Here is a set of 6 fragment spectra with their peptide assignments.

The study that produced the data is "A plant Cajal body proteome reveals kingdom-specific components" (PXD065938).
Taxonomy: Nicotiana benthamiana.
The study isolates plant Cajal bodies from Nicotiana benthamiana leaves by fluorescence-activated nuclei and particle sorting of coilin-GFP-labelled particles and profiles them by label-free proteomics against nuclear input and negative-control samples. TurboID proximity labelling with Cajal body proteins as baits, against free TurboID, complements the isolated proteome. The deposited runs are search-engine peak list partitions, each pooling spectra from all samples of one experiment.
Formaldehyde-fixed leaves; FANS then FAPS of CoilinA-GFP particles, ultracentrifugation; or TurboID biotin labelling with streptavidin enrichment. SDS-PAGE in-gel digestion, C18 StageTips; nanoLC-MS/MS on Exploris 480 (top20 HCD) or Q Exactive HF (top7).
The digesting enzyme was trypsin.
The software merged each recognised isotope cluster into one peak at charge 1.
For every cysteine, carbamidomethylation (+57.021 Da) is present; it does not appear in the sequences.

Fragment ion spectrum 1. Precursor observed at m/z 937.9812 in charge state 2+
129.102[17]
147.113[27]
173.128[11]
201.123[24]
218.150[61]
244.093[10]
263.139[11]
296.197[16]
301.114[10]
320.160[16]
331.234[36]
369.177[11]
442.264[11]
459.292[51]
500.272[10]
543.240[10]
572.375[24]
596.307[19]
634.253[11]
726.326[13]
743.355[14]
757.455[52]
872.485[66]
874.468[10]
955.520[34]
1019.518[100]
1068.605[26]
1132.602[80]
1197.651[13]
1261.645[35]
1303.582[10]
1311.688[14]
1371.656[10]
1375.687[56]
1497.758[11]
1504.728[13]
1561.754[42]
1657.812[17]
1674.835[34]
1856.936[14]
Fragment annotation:
- 147.113: y1
- 218.150: y2
- 331.234: y3
- 459.292: y4
- 572.375: y5
- 757.455: y8
- 872.485: y9
- 1019.518: y10
- 1132.602: y11
- 1261.645: y12
- 1375.687: y13
- 1504.728: y14
- 1561.754: y15
- 1674.835: y16
- 201.123: b2
- 500.272: b5
- 743.355: b7
- 1303.582: b13
- 1657.812: b16
- 129.102: y1-H2O
- 442.264: y4-NH3
- 955.520: y10-CH4SO
- 1068.605: y11-CH4SO
- 1197.651: y12-CH4SO
- 1311.688: y13-CH4SO
- 1497.758: y15-CH4SO
- 296.197: b3-H2O
- 596.307: b6-H2O
- 726.326: b7-NH3
- 173.128: a2
- 244.093: EN internal
- 301.114: GEN internal
Best match: LSLGENELM(ox)DGGAIQIAK
Probability correct: 0.99
Also possible: n/a

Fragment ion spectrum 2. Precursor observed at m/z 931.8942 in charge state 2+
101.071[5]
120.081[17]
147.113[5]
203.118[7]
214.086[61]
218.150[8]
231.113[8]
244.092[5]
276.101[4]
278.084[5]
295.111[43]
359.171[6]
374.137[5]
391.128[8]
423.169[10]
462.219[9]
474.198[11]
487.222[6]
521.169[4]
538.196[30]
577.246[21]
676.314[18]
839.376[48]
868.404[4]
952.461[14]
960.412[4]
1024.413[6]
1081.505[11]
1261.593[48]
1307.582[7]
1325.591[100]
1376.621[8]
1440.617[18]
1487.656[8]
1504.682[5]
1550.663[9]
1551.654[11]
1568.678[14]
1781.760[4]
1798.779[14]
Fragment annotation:
- 147.113: y1
- 218.150: y2
- 462.219: y4
- 577.246: y5
- 676.314: y6
- 839.376: y7
- 952.461: y8
- 1081.505: y9
- 1325.591: y11
- 1440.617: y12
- 1568.678: y13
- 295.111: b2
- 423.169: b3
- 538.196: b4
- 1024.413: b8
- 1261.593: y11-CH4SO
- 1307.582: y11-H2O
- 1376.621: y12-CH4SO
- 1504.682: y13-CH4SO
- 1550.663: y13-H2O
- 1551.654: y13-NH3
- 231.113: b2-CH4SO
- 359.171: b3-CH4SO
- 474.198: b4-CH4SO
- 521.169: b4-NH3
- 960.412: b8-CH4SO
- 244.092: QD internal
- 276.101: M(ox)Q internal
- 374.137: PM(ox)E internal
- 391.128: M(ox)QD internal
- 487.222: PM(ox)EI internal
- 101.071: Q immonium
- 120.081: F immonium
Best match: FM(ox)QDPM(ox)EIYVDDEAK
Probability correct: 0.99
Also possible: n/a

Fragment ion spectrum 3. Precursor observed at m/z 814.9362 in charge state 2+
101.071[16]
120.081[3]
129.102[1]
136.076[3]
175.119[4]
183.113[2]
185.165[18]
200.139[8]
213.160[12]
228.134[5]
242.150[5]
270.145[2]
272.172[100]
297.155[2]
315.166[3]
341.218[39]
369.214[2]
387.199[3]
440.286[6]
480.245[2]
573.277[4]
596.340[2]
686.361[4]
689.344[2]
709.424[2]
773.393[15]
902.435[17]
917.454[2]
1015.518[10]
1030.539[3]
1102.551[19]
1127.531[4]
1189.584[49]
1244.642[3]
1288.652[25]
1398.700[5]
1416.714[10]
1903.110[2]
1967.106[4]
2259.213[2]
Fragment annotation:
- 175.119: y1
- 272.172: y2
- 387.199: y3
- 573.277: y4
- 686.361: y5
- 773.393: y6
- 902.435: y7
- 1015.518: y8
- 1102.551: y9
- 1189.584: y10
- 1288.652: y11
- 1416.714: y12
- 213.160: b2
- 341.218: b3
- 440.286: b4
- 1398.700: y12-H2O
- 596.340: b6-H2O
- 709.424: b7-H2O
- 185.165: a2
- 200.139: QV-CO internal
- 228.134: QV internal
- 242.150: IQ internal
- 297.155: QVS-H2O internal
- 315.166: QVS internal
- 101.071: Q immonium
Best match: VIQVSSLESLWDPR
Probability correct: 0.99
Also possible: n/a

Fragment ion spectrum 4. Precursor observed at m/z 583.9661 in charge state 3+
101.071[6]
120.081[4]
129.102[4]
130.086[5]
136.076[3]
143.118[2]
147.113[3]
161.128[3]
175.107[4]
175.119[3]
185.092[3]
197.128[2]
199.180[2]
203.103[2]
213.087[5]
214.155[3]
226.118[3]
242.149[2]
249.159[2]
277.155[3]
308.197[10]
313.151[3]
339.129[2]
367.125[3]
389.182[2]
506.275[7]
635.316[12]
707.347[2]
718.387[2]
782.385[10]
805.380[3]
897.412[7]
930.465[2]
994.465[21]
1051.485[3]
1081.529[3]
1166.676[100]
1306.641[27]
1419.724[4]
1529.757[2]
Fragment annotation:
- 147.113: y1
- 805.380: y7
- 1081.529: y9
- 1306.641: y11
- 1419.724: y12
- 203.103: b2
- 129.102: y1-H2O
- 130.086: y1-NH3
- 185.092: b2-H2O
- 313.151: b3-H2O
- 175.107: a2
- 389.182: PQY internal
- 101.071: Q immonium
- 136.076: Y immonium
Best match: TTQIPQYLHEAGYTK
Probability correct: 0.90
Also possible: n/a

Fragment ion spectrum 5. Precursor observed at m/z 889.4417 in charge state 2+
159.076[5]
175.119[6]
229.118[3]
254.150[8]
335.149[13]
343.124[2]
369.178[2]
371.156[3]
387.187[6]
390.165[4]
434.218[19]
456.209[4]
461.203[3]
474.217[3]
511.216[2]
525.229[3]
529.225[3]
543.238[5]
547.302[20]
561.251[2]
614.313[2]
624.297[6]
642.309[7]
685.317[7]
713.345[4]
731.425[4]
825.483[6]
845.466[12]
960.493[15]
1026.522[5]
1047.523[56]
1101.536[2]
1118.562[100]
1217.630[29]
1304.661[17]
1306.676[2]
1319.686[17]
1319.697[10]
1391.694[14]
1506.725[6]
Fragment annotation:
- 175.119: y1
- 335.149: y2
- 434.218: y3
- 547.302: y4
- 731.425: y6
- 845.466: y7
- 960.493: y8
- 1047.523: y9
- 1118.562: y10
- 1217.630: y11
- 1304.661: y12
- 1391.694: y13
- 1506.725: y14
- 159.076: b2
- 387.187: b4
- 474.217: b5
- 561.251: b6
- 1101.536: y10-NH3
- 254.150: b3-H2O
- 369.178: b4-H2O
- 456.209: b5-H2O
- 543.238: b6-H2O
- 642.309: b7-H2O
- 713.345: b8-H2O
- 229.118: ID internal
Best match: GTIDSSVASDNAIIVCR
Probability correct: 0.99
Also possible: n/a

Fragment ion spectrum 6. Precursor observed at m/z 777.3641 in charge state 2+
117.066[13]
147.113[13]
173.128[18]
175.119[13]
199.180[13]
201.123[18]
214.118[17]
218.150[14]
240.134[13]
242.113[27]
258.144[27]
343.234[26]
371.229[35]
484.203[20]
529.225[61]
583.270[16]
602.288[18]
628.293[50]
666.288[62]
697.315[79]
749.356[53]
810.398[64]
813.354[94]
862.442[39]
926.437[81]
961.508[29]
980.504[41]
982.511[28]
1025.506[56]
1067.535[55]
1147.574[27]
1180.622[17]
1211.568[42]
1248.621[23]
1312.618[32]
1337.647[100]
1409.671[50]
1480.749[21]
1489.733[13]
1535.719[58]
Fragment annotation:
- 147.113: y1
- 218.150: y2
- 982.511: y9
- 1337.647: y12
- 201.123: y2-NH3
Best match: ESPEEGGWHDLVAK
Probability correct: 0.90
Also possible: n/a